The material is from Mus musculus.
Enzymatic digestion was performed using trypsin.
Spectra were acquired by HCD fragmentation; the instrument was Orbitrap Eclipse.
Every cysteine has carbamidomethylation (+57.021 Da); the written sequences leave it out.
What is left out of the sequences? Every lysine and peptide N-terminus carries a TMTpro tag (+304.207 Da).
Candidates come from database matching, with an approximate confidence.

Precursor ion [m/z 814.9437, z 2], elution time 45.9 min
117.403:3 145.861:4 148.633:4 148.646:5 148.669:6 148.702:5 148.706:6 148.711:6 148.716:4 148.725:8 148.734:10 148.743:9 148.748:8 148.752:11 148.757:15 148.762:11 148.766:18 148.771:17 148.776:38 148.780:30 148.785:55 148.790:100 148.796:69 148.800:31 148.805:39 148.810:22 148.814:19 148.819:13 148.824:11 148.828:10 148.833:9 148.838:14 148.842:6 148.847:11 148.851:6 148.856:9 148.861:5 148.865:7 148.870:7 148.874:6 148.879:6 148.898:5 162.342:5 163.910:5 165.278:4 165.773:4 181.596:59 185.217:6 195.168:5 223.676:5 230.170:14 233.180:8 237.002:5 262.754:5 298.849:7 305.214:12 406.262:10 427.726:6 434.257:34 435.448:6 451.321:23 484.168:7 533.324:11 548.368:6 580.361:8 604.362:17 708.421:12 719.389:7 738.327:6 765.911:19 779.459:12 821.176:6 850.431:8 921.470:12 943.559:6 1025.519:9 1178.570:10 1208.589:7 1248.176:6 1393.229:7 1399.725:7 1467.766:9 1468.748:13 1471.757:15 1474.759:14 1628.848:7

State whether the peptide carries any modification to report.
Yes. Reportable: formylation on S4.

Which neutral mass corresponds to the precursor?
(m/z − 1.00728) × 2 = 1627.873 Da.

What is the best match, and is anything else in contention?
EVAS(+27.99)MAQEK
Confidence: 90%

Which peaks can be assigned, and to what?
y1 451.321 | y2 580.361 | y3 708.421 | y4 779.459 | y6 1025.519 | b1 434.257 | b2 533.324 | b3 604.362 | b4 719.389 | b5 850.431 | b6 921.470 | b8 1178.570 | a1 406.262 | cleaved tag 305.214

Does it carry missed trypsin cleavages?
Zero missed sites.

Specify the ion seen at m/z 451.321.
What appears at m/z 451.321 is y1, namely the last residue (K), charge 1+.

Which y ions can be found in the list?
y1, y2, y3, y4 and y6.

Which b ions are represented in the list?
b1, b2, b3, b4, b5, b6 and b8.